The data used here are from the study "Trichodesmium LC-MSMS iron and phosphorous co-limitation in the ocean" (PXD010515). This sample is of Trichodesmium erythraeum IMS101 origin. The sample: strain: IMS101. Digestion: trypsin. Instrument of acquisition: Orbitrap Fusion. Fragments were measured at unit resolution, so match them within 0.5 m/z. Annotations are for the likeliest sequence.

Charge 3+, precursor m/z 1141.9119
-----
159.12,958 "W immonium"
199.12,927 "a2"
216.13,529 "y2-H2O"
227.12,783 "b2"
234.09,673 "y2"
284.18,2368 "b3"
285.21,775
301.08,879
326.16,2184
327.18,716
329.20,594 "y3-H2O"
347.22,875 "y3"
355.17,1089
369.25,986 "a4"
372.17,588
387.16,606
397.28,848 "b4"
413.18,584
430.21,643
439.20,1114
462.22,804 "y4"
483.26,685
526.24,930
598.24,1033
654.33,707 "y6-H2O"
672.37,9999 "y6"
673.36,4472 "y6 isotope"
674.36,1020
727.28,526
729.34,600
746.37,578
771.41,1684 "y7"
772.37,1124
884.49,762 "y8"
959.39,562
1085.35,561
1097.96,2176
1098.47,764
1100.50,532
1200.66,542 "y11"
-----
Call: IIGLPEQQDEEQTIENWAETSQLVPLDLSK, probability 0.90
Modified residues: none; Molecular formula: C150H239N37O54; Theoretical neutral mass: 3422.7093 Da; Error: +1.3 ppm; Matched intensity: 58%; Bond coverage: 10 of 29; Taxon: Trichodesmium erythraeum; Stretches of unproven order: P5-E19, T20-Q22, P25-L26, S29-K30